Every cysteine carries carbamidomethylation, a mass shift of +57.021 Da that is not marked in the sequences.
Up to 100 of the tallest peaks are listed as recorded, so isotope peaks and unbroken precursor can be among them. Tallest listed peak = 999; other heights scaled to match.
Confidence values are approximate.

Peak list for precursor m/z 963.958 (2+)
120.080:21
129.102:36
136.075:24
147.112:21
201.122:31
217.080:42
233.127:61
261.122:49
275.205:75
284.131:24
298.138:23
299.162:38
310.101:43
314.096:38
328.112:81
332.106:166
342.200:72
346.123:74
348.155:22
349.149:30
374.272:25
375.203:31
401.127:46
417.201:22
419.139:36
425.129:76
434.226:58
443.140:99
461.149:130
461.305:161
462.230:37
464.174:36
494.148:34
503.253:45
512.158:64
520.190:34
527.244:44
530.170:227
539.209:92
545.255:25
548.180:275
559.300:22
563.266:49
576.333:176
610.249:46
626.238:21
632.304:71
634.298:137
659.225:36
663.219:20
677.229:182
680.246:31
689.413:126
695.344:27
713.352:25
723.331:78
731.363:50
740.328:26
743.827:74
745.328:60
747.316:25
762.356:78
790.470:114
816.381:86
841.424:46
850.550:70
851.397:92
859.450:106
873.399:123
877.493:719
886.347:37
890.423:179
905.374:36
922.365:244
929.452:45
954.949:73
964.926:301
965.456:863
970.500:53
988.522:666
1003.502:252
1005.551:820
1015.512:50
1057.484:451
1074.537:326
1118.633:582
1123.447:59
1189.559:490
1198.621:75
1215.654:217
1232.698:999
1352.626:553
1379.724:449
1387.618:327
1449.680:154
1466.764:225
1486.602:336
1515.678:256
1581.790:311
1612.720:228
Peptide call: [+42.0106]-SSEDSFNIQSTIDSVKK
Estimated probability: 99%
Mods: acetylation on the N-terminus | Theoretical neutral mass: 1925.9218 Da | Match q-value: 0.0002 | Protein: Uncharacterized protein (PPAR00522_LOCUS16029, A0A6U0XHU4) | Neutral mass: 1925.901 Da | Order taken from the database: S1-S2, F6-N7
Fragment matches:
mz,ion
120.080,F immonium
129.102,y1-H2O
147.112,y1
217.080,b2
275.205,y2
314.096,int SED-H2O
328.112,b3-H2O
332.106,int SED
346.123,b3
349.149,int SFN
374.272,y3
375.203,int FNI
419.139,int SEDS
443.140,b4-H2O
461.149,b4
461.305,y4
462.230,int SFNI
464.174,int DSFN
530.170,b5-H2O
548.180,b5
559.300,y5-NH3
576.333,y5
677.229,b6-H2O
689.413,y6
790.470,y7
877.493,y8
922.365,b8
954.949,precursor-H2O++
988.522,y9-NH3
1005.551,y9
1118.633,y10
1215.654,y11-NH3
1466.764,y13
1581.790,y14

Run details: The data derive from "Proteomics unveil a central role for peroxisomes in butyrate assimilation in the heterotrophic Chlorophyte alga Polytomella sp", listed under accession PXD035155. The sample was taken from Polytomella sp. SAG 198.80. Digestion of the proteins employed trypsin. Data acquired on Q Exactive HF.